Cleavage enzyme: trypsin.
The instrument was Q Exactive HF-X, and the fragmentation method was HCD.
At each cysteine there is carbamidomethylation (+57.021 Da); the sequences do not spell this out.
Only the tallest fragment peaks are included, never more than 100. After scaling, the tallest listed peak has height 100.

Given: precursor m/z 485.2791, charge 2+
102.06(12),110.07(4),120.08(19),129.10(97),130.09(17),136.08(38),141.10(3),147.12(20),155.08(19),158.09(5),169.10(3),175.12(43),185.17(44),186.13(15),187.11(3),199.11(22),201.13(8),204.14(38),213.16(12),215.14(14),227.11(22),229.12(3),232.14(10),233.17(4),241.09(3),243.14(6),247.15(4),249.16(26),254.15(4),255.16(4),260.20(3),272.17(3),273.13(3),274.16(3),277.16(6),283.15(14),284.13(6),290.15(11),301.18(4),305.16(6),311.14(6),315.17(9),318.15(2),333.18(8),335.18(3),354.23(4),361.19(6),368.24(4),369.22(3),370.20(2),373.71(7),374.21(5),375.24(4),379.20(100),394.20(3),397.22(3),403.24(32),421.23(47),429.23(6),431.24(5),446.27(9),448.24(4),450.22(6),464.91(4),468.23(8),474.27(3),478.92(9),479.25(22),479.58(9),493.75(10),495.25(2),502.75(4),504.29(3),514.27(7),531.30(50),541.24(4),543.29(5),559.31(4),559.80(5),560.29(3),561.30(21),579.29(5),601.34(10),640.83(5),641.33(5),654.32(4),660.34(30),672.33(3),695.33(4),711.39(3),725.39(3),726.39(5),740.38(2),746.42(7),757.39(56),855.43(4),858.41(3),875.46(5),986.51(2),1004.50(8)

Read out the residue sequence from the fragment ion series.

The precursor's neutral mass is 968.544 Da, given m/z 485.2791 and charge 2+.

Beginning at water plus a proton (19.018), read the y ions from the C-terminus:
y1 175.12: +156.10 = R
y2 232.14: +57.02 = G
y3 361.19: +129.05 = E
y4 474.27: +113.08 = L/I
y5 531.30: +57.03 = G
y6 660.34: +129.04 = E
y7 757.39: +97.05 = P
What is left from the last y ion to MH+: 212.16 = a gap that could be L/I + V

Putting the steps together: (212.16 Da)PEGLEGR. This is not a full sequence. Leu and Ile weigh the same, so both are written L.

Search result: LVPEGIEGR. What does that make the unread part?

212.16 Da is LV, whose residues add up to 212.152.
Peptide mass: 968.529 Da (calculated).

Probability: 0.99
Explained peaks: 379.20 is y7++ | 757.39 is y7 | 531.30 is y5 | 185.17 is a2 | 175.12 is y1 | 660.34 is y6 | 102.06 is imm(E) | 213.16 is b2 | 232.14 is y2 | 514.27 is y5-NH3 | 361.19 is y3 | 284.13 is int(PEG) | 158.09 is y1-NH3 | 397.22 is int(PEGI) | 474.27 is y4 | 370.20 is y7-H2O++